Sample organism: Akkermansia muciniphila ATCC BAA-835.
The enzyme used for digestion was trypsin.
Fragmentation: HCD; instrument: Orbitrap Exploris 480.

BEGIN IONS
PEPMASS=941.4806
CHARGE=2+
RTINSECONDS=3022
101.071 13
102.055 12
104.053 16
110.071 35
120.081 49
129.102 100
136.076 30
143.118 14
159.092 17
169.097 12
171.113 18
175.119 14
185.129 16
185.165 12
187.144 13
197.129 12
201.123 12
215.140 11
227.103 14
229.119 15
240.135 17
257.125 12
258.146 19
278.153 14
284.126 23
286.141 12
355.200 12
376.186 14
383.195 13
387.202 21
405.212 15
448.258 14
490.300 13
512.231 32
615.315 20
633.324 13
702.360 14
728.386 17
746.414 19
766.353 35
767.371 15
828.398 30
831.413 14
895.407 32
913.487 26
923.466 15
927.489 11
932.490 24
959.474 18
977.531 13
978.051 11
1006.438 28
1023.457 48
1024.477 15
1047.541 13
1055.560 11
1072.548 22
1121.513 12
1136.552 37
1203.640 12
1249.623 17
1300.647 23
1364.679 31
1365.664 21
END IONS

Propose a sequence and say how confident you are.
GLSFLDLIQEGNM[+15.9949]GLMK [confident]

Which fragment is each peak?
| m/z | ion |
|---|---|
| 101.071 | Q immonium |
| 102.055 | E immonium |
| 104.053 | M immonium |
| 120.081 | F immonium |
| 129.102 | y1-H2O |
| 143.118 | a2 |
| 171.113 | b2 |
| 201.123 | internal LS |
| 229.119 | internal LD |
| 240.135 | b3-H2O |
| 258.146 | b3 |
| 278.153 | y2 |
| 376.186 | internal FLD |
| 387.202 | b4-H2O |
| 405.212 | b4 |
| 448.258 | y4 |
| 512.231 | y9++ |
| 615.315 | b6-H2O |
| 633.324 | b6 |
| 702.360 | y7-CH4SO |
| 728.386 | b7-H2O |
| 746.414 | b7 |
| 766.353 | y7 |
| 895.407 | y8 |
| 1006.438 | y9-NH3 |
| 1023.457 | y9 |
| 1072.548 | y10-CH4SO |
| 1136.552 | y10 |
| 1249.623 | y11 |
| 1300.647 | y12-CH4SO |
| 1364.679 | y12 |

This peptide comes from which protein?
RNA polymerase sigma factor SigA (sigA, B2UM02), residues 470 to 486.

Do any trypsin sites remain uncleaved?
None.